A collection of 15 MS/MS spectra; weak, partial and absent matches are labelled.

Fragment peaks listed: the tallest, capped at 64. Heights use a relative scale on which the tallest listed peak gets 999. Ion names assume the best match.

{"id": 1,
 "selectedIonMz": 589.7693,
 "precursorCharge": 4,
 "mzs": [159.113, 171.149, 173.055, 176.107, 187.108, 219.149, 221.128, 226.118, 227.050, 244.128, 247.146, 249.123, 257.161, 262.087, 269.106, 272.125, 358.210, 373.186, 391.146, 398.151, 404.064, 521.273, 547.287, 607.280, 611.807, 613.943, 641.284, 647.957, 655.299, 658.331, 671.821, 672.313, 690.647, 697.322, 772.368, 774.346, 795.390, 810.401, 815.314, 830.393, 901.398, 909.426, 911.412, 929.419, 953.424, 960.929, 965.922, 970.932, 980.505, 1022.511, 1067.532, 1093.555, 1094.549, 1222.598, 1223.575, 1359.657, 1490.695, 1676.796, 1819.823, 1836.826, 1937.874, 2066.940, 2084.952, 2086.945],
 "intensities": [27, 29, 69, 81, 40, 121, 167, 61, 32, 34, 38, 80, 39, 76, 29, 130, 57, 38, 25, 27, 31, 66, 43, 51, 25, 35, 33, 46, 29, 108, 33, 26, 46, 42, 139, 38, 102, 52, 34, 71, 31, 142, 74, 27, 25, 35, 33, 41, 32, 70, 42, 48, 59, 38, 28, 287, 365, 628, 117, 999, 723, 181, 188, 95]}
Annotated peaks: {"358.210": "y3+", "521.273": "y4+", "658.331": "y5+", "772.368": "y6+", "909.426": "y7+", "1022.511": "y8+", "1093.555": "y9+", "547.287": "y9++", "1222.598": "y10+", "611.807": "y10++", "1359.657": "y11+", "1490.695": "y12+", "795.390": "y13++", "1676.796": "y14+", "1836.826": "y15+", "1937.874": "y16+", "2084.952": "y17+", "173.055": "b2+", "272.125": "b3+", "257.161": "y2-H2O+", "671.821": "y11-NH3++", "830.393": "y14-NH3++", "960.929": "y16-NH3++", "2066.940": "y17-H2O+", "244.128": "a3+", "159.113": "int SV-CO", "187.108": "int SV", "219.149": "int VF-CO", "221.128": "int FT-CO", "247.146": "int VF", "249.123": "int FT", "262.087": "int TC(+57.02)", "269.106": "int MH", "398.151": "int MHE"}
Proposed peptides:
- GDVFTC(+57.02)SVMHEALHNHYT(-18.01)QK | 85%
Modifications: carbamidomethylation on C6 and dehydration on T18
Error: -1.9 ppm
Matched intensity: 80%
Observed mass: 2355.048 Da
Order not fixed by the main ion series: G1-D2, T18-K20

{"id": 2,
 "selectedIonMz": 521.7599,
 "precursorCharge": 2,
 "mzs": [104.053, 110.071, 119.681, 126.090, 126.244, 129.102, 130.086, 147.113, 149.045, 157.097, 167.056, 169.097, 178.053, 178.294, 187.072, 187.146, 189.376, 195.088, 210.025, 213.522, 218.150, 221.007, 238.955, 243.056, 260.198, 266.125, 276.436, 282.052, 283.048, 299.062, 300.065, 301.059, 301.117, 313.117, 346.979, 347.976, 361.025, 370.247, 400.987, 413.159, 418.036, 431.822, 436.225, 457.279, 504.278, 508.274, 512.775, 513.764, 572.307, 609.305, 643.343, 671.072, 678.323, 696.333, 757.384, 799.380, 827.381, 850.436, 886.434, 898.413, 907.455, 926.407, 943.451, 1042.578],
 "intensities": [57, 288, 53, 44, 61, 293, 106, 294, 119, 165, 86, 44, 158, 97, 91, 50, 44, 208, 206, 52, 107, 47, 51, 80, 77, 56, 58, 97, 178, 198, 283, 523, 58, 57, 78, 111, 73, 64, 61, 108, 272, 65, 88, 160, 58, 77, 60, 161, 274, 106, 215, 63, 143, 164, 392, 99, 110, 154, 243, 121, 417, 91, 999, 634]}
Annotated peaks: {"147.113": "y1+", "260.198": "y2+", "457.279": "y4+", "572.307": "y5+", "643.343": "y6+", "757.384": "y7+", "886.434": "y8+", "943.451": "y9+", "157.097": "b2+", "130.086": "y1-NH3+", "370.247": "y3-H2O+", "129.102": "a2+", "301.117": "int GEN", "313.117": "int DS(-18.01)Q"}
Proposed peptides:
- VGENADS(-18.01)QIK | 80%
Observed mass: 1041.505 Da

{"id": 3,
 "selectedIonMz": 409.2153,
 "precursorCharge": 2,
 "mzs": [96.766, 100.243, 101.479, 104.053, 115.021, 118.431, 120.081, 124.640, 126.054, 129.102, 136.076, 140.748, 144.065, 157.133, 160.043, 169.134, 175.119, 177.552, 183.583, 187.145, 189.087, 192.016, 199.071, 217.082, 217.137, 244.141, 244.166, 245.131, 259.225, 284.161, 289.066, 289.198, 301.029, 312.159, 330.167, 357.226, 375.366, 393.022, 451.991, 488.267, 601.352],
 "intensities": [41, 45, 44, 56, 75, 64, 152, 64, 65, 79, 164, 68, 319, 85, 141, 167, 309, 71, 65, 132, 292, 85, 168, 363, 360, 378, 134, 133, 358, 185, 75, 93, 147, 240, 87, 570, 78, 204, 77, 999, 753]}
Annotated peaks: {"175.119": "y1+", "244.141": "y2+", "357.226": "y3+", "488.267": "y4+", "601.352": "y5+", "217.082": "b2+", "330.167": "b3+", "199.071": "b2-H2O+", "312.159": "b3-H2O+", "189.087": "a2+", "217.137": "int LM-CO", "245.131": "int LM", "104.053": "imm(M)"}
Proposed peptides:
- DTLMIS(-18.01)R | 90%
Modifications: dehydration on S6
Error: -0.4 ppm
Matched intensity: 59%
Observed mass: 816.416 Da
Order not fixed by the main ion series: D1-T2

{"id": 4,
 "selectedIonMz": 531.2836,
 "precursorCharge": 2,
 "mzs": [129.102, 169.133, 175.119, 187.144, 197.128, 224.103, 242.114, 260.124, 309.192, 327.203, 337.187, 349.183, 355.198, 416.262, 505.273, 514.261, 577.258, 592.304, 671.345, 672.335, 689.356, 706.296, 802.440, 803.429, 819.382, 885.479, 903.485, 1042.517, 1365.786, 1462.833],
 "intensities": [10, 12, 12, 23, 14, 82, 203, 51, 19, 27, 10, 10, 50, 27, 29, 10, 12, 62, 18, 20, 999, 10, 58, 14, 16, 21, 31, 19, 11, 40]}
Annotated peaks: {"175.119": "y1+", "689.356": "y7+", "802.440": "y8+", "903.485": "y9+", "260.124": "b3+", "514.261": "y5-NH3+", "671.345": "y7-H2O+", "672.335": "y7-NH3+", "885.479": "y9-H2O+", "242.114": "b3-H2O+", "355.198": "b4-H2O+"}
Proposed peptides:
- ASTLASGVP(+15.99)SR | 35%
Observed mass: 1060.553 Da

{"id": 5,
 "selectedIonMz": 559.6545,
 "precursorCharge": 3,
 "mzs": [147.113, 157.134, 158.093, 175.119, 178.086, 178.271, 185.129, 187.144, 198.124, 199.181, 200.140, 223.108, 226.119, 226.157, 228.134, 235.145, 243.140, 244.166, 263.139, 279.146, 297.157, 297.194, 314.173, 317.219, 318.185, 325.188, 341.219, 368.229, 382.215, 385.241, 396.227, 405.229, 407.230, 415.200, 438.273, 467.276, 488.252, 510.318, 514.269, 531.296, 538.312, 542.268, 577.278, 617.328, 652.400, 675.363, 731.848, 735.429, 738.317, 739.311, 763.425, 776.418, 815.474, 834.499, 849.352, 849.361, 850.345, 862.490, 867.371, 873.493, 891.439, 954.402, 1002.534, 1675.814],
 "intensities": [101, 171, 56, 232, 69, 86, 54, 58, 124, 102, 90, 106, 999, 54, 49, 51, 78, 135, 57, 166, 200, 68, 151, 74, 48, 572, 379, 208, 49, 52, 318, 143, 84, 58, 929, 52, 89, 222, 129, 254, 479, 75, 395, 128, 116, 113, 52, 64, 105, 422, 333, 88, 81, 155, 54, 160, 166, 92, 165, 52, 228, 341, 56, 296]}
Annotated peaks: {"147.113": "y1+", "244.166": "y2+", "341.219": "y3+", "438.273": "y4+", "652.400": "y6+", "815.474": "y7+", "467.276": "b4+", "538.312": "b5+", "318.185": "b6++", "763.425": "b7+", "382.215": "b7++", "862.490": "b8+", "226.157": "y2-H2O+", "510.318": "a5+", "735.429": "a7+", "834.499": "a8+", "297.157": "int APQ", "325.188": "int PK(+27.99)A", "396.227": "int APQV", "488.252": "int PQVY"}
Proposed peptides:
- GRPK(+27.99)APQVYTIPPPK | 85%
Modifications: formylation on K4
Error: +0.4 ppm
Matched intensity: 40%
Observed mass: 1675.942 Da
Order not fixed by the main ion series: G1-K4, T10-I11

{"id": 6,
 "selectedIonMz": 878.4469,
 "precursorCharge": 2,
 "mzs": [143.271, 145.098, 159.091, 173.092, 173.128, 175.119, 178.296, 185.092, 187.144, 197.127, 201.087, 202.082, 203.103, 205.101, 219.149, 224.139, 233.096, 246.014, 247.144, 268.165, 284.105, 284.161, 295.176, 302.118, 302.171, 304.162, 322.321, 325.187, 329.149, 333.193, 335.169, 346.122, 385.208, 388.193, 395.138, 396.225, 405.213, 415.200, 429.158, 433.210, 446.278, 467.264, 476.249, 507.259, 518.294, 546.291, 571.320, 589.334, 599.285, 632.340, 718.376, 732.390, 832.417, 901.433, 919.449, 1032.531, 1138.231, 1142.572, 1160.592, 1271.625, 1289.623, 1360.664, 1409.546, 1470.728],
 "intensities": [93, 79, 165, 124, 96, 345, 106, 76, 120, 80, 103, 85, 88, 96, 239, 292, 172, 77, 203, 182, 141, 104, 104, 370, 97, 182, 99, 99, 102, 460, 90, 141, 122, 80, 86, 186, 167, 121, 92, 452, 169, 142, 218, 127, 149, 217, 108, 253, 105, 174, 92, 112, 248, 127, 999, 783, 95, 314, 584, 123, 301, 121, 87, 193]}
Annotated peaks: none
Proposed peptides: unassigned
Observed mass: 1754.879 Da

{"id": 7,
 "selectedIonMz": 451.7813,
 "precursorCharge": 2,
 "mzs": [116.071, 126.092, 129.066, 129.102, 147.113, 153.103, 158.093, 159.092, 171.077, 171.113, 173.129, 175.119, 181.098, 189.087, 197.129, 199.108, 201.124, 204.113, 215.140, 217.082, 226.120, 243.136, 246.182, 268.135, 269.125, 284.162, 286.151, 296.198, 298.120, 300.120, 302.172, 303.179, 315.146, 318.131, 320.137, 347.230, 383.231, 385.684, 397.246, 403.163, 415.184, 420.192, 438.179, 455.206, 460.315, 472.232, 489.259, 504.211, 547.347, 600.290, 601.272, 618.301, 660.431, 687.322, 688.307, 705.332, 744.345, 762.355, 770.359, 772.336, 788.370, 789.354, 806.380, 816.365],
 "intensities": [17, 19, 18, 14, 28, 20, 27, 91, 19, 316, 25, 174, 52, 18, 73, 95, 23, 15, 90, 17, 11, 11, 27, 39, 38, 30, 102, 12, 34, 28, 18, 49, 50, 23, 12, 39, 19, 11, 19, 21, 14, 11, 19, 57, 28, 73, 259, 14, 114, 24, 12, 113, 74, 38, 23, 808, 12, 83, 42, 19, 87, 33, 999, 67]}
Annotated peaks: {"147.113": "y1+", "246.182": "y2+", "347.230": "y3+", "460.315": "y4+", "547.347": "y5+", "660.431": "y6+", "243.136": "b2+", "129.102": "y1-H2O+", "215.140": "a2+"}
Proposed peptides:
- EILSLTVK | 90%
Modifications: none
Error: -0.4 ppm
Matched intensity: 9%
Protein: TNF receptor-associated factor 6 (Traf6, P70196)
Location: 126-133
Observed mass: 901.548 Da
Order not fixed by the main ion series: E1-I2

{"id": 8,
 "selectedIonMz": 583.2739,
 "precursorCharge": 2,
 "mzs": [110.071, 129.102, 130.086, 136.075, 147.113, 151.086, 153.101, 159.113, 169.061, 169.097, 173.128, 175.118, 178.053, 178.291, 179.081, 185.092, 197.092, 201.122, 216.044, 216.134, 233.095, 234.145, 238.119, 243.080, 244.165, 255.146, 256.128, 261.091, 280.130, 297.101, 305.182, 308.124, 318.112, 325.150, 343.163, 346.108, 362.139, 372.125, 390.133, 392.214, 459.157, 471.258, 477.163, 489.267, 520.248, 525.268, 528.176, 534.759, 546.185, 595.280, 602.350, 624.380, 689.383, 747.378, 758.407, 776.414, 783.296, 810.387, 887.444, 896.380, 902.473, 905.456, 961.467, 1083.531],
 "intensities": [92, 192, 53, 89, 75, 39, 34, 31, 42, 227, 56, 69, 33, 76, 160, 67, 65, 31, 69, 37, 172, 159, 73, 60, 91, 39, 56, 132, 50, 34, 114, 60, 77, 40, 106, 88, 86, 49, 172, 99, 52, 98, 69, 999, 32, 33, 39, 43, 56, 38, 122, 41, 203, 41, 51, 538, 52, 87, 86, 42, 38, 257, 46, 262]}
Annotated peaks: {"147.113": "y1+", "234.145": "y2+", "305.182": "y3+", "392.214": "y4+", "489.267": "y5+", "602.350": "y6+", "689.383": "y7+", "776.414": "y8+", "905.456": "y9+", "261.091": "b2+", "390.133": "b3+", "477.163": "b4+", "129.102": "y1-H2O+", "130.086": "y1-NH3+", "216.134": "y2-H2O+", "471.258": "y5-H2O+", "758.407": "y8-H2O+", "887.444": "y9-H2O+", "243.080": "b2-H2O+", "372.125": "b3-H2O+", "459.157": "b4-H2O+", "546.185": "b5-H2O+", "233.095": "a2+", "362.139": "a3+", "173.128": "int SL-CO", "185.092": "int PS", "201.122": "int SL", "238.119": "int PSA-H2O", "256.128": "int PSA", "343.163": "int PSAS"}
Proposed peptides:
- (+27.99)-MTESSLPSASK | 70%
- MT(+27.99)ESSLPSASK | 20%
Observed mass: 1164.533 Da

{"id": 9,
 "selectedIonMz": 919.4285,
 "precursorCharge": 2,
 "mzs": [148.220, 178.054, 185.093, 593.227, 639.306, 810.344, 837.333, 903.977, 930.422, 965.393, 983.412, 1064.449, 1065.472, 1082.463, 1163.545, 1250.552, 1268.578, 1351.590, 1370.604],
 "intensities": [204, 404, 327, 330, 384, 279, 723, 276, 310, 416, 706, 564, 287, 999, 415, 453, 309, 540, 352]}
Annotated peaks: none
Proposed peptides: no reliable match
Observed mass: 1836.842 Da

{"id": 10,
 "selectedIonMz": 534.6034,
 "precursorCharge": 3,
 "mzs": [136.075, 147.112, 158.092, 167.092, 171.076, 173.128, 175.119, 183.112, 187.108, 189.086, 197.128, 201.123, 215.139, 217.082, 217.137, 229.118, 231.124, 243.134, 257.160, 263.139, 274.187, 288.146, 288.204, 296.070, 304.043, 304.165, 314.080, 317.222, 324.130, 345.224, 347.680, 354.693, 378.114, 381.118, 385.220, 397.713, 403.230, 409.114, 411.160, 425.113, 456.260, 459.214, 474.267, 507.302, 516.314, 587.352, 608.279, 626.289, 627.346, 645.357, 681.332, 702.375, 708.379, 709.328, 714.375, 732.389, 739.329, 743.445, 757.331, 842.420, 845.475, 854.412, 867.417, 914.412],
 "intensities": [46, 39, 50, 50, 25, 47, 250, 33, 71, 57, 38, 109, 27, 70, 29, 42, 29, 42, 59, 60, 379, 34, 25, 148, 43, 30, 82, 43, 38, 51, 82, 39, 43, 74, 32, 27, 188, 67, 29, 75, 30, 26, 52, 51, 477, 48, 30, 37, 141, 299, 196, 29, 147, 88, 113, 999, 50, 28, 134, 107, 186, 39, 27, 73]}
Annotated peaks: {"175.119": "y1+", "274.187": "y2+", "403.230": "y3+", "516.314": "y4+", "645.357": "y5+", "732.389": "y6+", "845.475": "y7+", "626.289": "b5+", "757.331": "b6+", "158.092": "y1-NH3+", "257.160": "y2-NH3+", "385.220": "y3-H2O+", "627.346": "y5-H2O+", "714.375": "y6-H2O+", "608.279": "b5-H2O+", "173.128": "int IS-CO", "183.112": "int IS-H2O", "189.086": "int ES-CO", "201.123": "int IS", "215.139": "int EL-CO", "217.082": "int ES", "229.118": "int EV", "243.134": "int EL", "324.130": "int H(+57.02)E", "411.160": "int H(+57.02)ES"}
Proposed peptides:
- SKH(+57.02)ESMISELEVR | 35%
- SK(+57.02)HESMISELEVR | 25%
- SKHE(+57.02)SMISELEVR | 10%
Observed mass: 1600.788 Da

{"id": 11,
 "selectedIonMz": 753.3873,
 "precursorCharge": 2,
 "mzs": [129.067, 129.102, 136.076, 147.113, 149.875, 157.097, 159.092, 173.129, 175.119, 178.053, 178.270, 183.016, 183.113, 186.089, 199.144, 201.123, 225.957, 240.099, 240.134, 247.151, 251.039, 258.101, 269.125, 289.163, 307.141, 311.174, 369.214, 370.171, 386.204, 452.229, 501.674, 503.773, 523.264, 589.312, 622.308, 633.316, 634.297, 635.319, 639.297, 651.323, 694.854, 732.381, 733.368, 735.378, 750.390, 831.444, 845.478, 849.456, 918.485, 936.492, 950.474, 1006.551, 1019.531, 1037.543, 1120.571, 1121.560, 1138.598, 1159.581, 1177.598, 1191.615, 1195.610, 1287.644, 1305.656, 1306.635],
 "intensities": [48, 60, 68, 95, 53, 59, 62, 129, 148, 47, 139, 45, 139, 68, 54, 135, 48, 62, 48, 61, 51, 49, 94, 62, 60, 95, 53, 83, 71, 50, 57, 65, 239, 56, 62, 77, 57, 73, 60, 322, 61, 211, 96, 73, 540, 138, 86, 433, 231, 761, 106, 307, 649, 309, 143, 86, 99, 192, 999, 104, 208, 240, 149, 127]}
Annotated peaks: none
Proposed peptides: none found
Observed mass: 1504.760 Da

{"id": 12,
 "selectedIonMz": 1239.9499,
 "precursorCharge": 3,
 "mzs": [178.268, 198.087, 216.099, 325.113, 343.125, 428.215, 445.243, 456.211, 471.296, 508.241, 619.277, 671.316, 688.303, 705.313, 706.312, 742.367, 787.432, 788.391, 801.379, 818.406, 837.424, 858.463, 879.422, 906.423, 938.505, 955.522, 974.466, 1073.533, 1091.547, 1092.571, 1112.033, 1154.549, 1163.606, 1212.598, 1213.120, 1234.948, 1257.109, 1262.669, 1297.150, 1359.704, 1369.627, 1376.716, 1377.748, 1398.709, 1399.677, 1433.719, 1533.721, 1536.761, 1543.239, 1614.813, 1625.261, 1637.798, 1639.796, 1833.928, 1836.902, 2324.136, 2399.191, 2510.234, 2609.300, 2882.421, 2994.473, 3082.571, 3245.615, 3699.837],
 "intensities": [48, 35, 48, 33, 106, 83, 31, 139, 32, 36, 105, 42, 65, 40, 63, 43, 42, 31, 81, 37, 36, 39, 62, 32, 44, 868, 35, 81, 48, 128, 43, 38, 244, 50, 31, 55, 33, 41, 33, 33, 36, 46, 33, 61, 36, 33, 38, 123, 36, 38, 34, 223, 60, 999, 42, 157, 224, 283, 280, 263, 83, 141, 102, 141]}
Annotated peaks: {"471.296": "y4+", "787.432": "y7+", "858.463": "y8+", "955.522": "y9+", "1092.571": "y10+", "1163.606": "y11+", "1262.669": "y12+", "1376.716": "y13+", "1536.761": "y14+", "1637.798": "y15+", "1833.928": "y17+", "1112.033": "y21++", "2324.136": "y22+", "2510.234": "y24+", "2609.300": "y25+", "2882.421": "y28+", "3082.571": "y30+", "3245.615": "y31+", "216.099": "b2+", "938.505": "y9-NH3+", "1359.704": "y13-NH3+", "1614.813": "y31-NH3++", "198.087": "b2-H2O+", "343.125": "b4-NH3+", "456.211": "b5-NH3+", "619.277": "b6-NH3+", "705.313": "b7-H2O+", "706.312": "b7-NH3+", "818.406": "b8-H2O+", "906.423": "b9-NH3+", "1091.547": "b11-H2O+", "445.243": "int TNTK", "671.316": "int PVTC(+57.02)NV"}
Proposed peptides:
- QSSGLYSLSSVVSVTSSSQPVTC(+57.02)NVAHPATNTKVD(-18.01)K | 55%
- QSSGLYSLSSVVSVTSSSQPVTC(+57.02)NVAHPAT(-18.01)NTKVDK | 15%
- QSSGLYSLSSVVSVTSSSQPVTC(+57.02)NVAHPATNT(-18.01)KVDK | 15%
Observed mass: 3716.828 Da

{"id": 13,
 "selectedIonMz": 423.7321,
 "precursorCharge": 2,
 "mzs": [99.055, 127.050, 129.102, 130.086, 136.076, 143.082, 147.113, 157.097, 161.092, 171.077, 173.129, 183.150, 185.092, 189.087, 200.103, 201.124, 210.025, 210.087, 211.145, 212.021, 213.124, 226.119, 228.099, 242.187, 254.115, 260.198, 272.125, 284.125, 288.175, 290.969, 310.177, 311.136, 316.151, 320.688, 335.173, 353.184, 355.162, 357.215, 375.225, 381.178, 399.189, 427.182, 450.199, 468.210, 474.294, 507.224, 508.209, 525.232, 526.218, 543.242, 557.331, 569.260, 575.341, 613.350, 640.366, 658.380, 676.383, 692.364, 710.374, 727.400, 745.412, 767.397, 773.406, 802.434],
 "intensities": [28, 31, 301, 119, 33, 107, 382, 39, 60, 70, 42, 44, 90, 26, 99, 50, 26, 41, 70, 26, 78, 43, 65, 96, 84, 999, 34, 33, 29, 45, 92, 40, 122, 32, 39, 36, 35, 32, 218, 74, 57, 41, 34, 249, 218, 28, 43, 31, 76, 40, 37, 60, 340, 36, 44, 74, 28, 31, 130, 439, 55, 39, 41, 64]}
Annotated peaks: {"147.113": "y1+", "260.198": "y2+", "375.225": "y3+", "474.294": "y4+", "575.341": "y5+", "288.175": "y5++", "658.380": "y6+", "745.412": "y7+", "189.087": "b2+", "272.125": "b3+", "129.102": "y1-H2O+", "130.086": "y1-NH3+", "242.187": "y2-H2O+", "357.215": "y3-H2O+", "557.331": "y5-H2O+", "640.366": "y6-H2O+", "320.688": "y6-H2O++", "727.400": "y7-H2O+", "171.077": "b2-H2O+", "254.115": "b3-H2O+", "355.162": "b4-H2O+", "569.260": "b6-H2O+", "161.092": "a2+", "157.097": "int T(-18.01)T-CO", "173.129": "int TV-CO", "185.092": "int T(-18.01)T", "201.124": "int TV", "316.151": "int TVD", "399.189": "int T(-18.01)TVD"}
Proposed peptides:
- TST(-18.01)TVDLK | 85%
Modifications: dehydration on T3
Error: +0.2 ppm
Matched intensity: 68%
Observed mass: 845.450 Da
Order not fixed by the main ion series: none

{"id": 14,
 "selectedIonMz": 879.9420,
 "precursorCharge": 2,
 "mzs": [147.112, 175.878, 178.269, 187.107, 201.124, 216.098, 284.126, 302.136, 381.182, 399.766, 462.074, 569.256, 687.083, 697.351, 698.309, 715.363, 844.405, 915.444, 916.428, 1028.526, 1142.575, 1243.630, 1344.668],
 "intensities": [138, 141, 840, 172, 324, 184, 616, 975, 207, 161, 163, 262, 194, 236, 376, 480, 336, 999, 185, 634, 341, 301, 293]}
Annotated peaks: {"147.112": "y1+", "715.363": "y6+", "844.405": "y7+", "915.444": "y8+", "1028.526": "y9+", "1142.575": "y10+", "1243.630": "y11+", "1344.668": "y12+", "187.107": "b2+", "302.136": "b3+", "201.124": "y2-NH3+", "697.351": "y6-H2O+", "284.126": "b3-H2O+", "216.098": "int TN"}
Proposed peptides:
- VSDLTTNLAEE(-18.01)EEKAK | 30%
- VSDLTTNLAEEE(-18.01)EKAK | 30%
- VSDLTTNLAEEEE(-18.01)KAK | 30%
Protein: Myosin-11 (Myh11, O08638)
Location: 1008-1023
Observed mass: 1757.869 Da

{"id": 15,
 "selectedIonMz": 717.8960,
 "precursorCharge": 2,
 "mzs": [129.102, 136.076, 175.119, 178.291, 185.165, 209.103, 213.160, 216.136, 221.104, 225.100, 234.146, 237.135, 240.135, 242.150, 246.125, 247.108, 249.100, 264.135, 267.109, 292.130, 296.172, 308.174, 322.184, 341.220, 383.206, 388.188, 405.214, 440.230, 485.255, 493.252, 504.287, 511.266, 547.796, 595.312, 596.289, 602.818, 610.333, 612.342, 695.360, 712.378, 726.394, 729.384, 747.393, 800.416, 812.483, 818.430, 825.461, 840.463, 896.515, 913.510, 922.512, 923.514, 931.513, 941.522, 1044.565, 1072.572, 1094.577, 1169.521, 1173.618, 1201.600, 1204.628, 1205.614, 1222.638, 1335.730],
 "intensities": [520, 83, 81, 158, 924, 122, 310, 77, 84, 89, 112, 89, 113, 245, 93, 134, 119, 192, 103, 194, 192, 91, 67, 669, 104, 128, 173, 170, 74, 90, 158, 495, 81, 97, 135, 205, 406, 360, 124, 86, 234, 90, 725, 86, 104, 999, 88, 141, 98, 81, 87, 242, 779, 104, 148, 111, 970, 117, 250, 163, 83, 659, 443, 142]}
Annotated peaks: {"440.230": "y4+", "511.266": "y5+", "610.333": "y6+", "747.393": "y7+", "818.430": "y8+", "931.513": "y9+", "1094.577": "y10+", "547.796": "y10++", "1222.638": "y11+", "1335.730": "y12+", "213.160": "b2+", "341.220": "b3+", "504.287": "b4+", "825.461": "b7+", "129.102": "y1-H2O+", "493.252": "y5-H2O+", "729.384": "y7-H2O+", "800.416": "y8-H2O+", "913.510": "y9-H2O+", "1204.628": "y11-H2O+", "1205.614": "y11-NH3+", "602.818": "y11-H2O++", "185.165": "a2+", "209.103": "int AH", "225.100": "int SH", "237.135": "int HV", "240.135": "int VAS(-18.01)", "242.150": "int IQ", "264.135": "int QY-CO", "292.130": "int QY", "308.174": "int AHV", "405.214": "int IQY", "485.255": "int YLAH", "136.076": "imm(Y)"}
Proposed peptides:
- VIQYLAHVAS(-18.01)SHK | 45%
- VIQYLAHVASS(-18.01)HK | 45%
Observed mass: 1433.777 Da

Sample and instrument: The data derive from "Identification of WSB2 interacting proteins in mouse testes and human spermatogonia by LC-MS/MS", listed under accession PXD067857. Species in the dataset: Homo sapiens and Mus musculus. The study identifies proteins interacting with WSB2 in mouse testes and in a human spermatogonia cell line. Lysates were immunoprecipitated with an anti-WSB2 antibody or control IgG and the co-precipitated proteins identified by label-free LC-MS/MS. Anti-WSB2 or IgG immunoprecipitation with Protein A Dynabeads, SDS elution, SDS-PAGE, in-gel reduction, alkylation and trypsin digestion, C18 StageTip cleanup; Orbitrap Fusion Lumos HCD, label-free quantification. Proteins were proteolysed with trypsin. Which instrument? Orbitrap Fusion Lumos. Processing: isotope clusters collapsed and converted to charge 1; other peaks left as measured.